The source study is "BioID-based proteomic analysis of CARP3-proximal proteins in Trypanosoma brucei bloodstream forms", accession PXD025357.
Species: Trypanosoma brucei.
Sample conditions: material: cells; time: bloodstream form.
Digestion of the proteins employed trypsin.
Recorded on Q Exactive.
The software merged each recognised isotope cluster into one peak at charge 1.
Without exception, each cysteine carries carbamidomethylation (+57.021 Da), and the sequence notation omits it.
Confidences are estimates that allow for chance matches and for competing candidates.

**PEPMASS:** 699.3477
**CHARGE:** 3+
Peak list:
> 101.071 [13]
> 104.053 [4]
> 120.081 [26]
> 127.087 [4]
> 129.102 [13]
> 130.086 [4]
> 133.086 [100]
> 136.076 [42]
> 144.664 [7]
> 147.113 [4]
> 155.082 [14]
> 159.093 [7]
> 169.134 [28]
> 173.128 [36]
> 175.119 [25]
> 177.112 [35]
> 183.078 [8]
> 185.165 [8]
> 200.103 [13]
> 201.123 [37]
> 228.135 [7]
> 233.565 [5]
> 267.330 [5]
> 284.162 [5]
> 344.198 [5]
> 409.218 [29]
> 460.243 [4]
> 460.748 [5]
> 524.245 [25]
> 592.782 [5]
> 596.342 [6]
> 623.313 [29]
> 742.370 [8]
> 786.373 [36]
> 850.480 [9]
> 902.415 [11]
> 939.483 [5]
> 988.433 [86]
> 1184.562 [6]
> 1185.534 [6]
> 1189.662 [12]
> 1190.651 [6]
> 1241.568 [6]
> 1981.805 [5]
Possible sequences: {"AQSLQVDLGPVSDYVDSFR": 0.99}
Elemental formula: C92H142N24O32 | Monoisotopic mass: 2095.0222 Da | Share of listed intensity explained: 61% | Bonds covered: 10 of 18 | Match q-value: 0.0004 | Organism: Trypanosoma brucei | Precursor neutral mass: 2095.021 Da | Order taken from the database: A1-Q2, S3-D7, P10-V11, S12-D13, S17-F18
Fragment ions: 175.119 (y1), 409.218 (y3), 524.245 (y4), 623.313 (y5), 786.373 (y6), 988.433 (y8), 1184.562 (y10), 592.782 (y10 2+), 1241.568 (y11), 200.103 (b2), 742.370 (b7), 183.078 (b2-NH3), 127.087 (internal-GP-CO), 155.082 (internal-GP), 173.128 (internal-SL-CO), 201.123 (internal-SL), 228.135 (internal-QV), 284.162 (internal-PVS), 101.071 (imm(Q)), 120.081 (imm(F)), 136.076 (imm(Y))